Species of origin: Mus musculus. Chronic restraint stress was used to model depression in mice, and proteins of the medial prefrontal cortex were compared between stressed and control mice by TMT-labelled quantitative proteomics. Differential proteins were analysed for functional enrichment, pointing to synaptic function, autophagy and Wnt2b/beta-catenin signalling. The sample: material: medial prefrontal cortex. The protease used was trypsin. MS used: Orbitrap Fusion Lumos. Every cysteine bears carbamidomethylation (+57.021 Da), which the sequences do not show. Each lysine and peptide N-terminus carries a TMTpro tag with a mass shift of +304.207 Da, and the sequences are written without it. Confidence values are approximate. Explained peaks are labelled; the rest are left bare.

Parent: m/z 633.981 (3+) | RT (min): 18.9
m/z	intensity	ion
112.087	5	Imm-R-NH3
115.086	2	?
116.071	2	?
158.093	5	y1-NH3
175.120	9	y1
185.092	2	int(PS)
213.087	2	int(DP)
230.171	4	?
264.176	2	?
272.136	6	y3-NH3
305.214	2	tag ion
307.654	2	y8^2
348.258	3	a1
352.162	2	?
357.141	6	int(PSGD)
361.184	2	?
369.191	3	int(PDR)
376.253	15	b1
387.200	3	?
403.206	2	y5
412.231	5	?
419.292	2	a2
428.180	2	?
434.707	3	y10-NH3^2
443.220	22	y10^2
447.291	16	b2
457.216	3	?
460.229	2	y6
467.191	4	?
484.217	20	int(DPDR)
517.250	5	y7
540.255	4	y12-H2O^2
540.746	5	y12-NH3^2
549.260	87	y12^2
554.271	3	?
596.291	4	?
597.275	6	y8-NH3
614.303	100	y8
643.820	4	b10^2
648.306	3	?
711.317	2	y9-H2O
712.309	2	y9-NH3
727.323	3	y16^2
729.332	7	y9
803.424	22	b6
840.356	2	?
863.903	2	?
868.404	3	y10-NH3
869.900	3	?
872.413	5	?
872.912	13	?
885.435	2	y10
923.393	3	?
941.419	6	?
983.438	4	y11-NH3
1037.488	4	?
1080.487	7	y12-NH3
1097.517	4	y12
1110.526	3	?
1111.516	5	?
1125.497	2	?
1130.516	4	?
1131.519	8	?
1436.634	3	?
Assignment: AAPSGDPDRDPGGGGGGR 99%
Modifications: only the fixed ones
Chemical formula: C70[13C]7H123N25[15N]2O29
Bond coverage: 10 of 17
Organism: Mus musculus
Precursor neutral mass: 1898.921 Da